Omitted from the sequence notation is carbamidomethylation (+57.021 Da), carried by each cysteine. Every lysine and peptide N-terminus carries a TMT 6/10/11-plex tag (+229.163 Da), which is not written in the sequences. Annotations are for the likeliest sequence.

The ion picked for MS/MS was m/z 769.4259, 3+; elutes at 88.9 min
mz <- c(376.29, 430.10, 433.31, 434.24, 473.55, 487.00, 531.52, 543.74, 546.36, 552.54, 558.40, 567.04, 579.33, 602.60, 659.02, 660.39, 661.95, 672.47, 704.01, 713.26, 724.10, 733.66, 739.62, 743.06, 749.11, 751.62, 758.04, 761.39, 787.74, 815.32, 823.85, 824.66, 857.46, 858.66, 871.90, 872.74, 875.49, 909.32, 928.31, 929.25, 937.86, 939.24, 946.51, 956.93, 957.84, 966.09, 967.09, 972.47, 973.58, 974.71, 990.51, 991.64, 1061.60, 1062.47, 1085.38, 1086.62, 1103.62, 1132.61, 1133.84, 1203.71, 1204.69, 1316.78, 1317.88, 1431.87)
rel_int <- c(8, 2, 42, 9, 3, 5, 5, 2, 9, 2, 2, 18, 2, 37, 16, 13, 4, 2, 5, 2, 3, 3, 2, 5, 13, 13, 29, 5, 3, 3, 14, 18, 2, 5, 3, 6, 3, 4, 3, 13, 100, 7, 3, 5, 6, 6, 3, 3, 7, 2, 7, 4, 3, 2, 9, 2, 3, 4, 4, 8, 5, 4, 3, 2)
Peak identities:
376.29,y1
433.31,y2
434.24,y2 13C
546.36,y3
552.54,y8^2+
567.04,b8^2+
602.60,b9^2+
659.02,b10^2+
660.39,y4
761.39,y5
823.85,b13^2+
857.46,y6-H2O
871.90,b14-H2O^2+
875.49,y6
937.86,b15^2+
946.51,b6
990.51,y7
991.64,y7 13C
1061.60,b7
1062.47,b7 13C
1103.62,y8
1132.61,b8
1203.71,b9
1204.69,b9 13C
1316.78,b10
1317.88,b10 13C
1431.87,b11
Proposed peptides: {"FVLDEIDAALDNTNIGK": "99%"}
Elemental formula: C97[13C]8H170N22[15N]2O33
Precursor mass error: -0.5 ppm
Matched intensity: 61%
Protein match: Structural maintenance of chromosomes protein 1A (Smc1a, Q9CU62)
Residues: 1153-1169
Taxon: Mus musculus
Termini: one end was not made by the enzyme
Order taken from the database: F1-I6

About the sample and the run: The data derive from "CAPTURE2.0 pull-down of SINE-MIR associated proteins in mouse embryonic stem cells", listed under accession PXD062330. This one is from Mus musculus. The enzyme used for digestion was trypsin. MS2 spectra: CID, acquired on Orbitrap Eclipse. Fragment m/z values are accurate only to about 0.5.